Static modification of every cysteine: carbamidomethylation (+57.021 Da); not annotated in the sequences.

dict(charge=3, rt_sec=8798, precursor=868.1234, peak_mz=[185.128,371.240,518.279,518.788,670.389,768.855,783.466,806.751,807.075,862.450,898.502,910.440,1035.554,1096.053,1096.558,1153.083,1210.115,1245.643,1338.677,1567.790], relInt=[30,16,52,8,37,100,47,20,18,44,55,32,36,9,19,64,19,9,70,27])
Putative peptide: IAINGSQEDRAAIEVHDIGLEPVR (prob. 90%)
Calculated mass: 2601.3511 Da
Precursor error: -1.0 ppm
Share of listed intensity explained: 70%
Bonds covered: 8 of 23
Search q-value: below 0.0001
From protein: Sulphite reductase hemoprotein, beta subunit (cysI, Q88KB9)
Residues: 168-191
Protein's organism: Pseudomonas putida
Measured neutral mass: 2601.348 Da
Residues the ladder does not order: I1-A2, G5-V15, G19-E21, P22-R24
Ion assignments: y3 371.240, y6 670.389, y7 783.466, y8 898.502, y9 1035.554, y9^2 518.279, y20^2 1096.053, y21^2 1153.083, y22^3 806.751, b2 185.128, b15 1567.790, b17^2 910.440, y11-H2O 1245.643, p-NH3^3 862.450, y20^2 M+1 1096.558

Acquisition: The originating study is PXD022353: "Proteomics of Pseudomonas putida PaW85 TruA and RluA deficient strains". The analysed material came from Pseudomonas putida KT2440. Experimental condition: strain: PaW85 (KT2440 isogenic); material: whole cells; genotype: wild type; medium: M9 glucose + casamino acids; time: mid-log phase. The digest was prepared with trypsin. Data were collected on LTQ Orbitrap XL.